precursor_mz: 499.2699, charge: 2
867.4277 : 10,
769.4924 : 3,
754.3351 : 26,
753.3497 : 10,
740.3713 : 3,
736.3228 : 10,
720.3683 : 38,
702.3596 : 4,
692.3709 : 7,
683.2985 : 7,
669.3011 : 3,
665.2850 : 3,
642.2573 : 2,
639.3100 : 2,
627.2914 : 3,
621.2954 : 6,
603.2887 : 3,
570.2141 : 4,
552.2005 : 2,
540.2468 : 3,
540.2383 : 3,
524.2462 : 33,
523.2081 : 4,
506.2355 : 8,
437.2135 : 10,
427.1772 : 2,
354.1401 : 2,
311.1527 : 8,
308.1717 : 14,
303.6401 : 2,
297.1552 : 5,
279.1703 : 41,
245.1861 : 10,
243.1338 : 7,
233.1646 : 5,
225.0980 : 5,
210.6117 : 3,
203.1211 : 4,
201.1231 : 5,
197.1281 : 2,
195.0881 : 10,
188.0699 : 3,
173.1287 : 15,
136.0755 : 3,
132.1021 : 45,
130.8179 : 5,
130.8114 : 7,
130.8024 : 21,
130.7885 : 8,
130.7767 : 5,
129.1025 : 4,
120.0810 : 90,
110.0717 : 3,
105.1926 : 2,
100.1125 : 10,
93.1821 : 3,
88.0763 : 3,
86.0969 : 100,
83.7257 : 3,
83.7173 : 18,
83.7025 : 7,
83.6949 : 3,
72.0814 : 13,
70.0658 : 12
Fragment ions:
132.1021  y1
245.1861  y2
195.0881  b2
308.1717  b3
437.2135  b4
524.2462  b5
753.3497  b7
506.2355  b5-H2O
736.3228  b7-NH3
86.0969  immonium L/I
110.0717  immonium H
What it could be:
- GHLESTQIL (0.99)
Formula: C43H72N12O15; Calculated monoisotopic mass: 996.5240 Da; Matched intensity: 35%; Bonds covered: 6 of 8; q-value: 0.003; Protein's organism: Homo sapiens; Order not fixed by the main ion series: G1-H2, T6-Q7

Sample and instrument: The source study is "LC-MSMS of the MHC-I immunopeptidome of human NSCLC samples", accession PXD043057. Sampled organism(s): Homo sapiens. Experimental condition: material: lung tumor tissue; clinical group: non-small cell lung carcinoma; extract: MHC class I immunoprecipitation (W6/32), eluted peptides. The workflow contained no protease digestion step. These spectra were measured on orbitrap.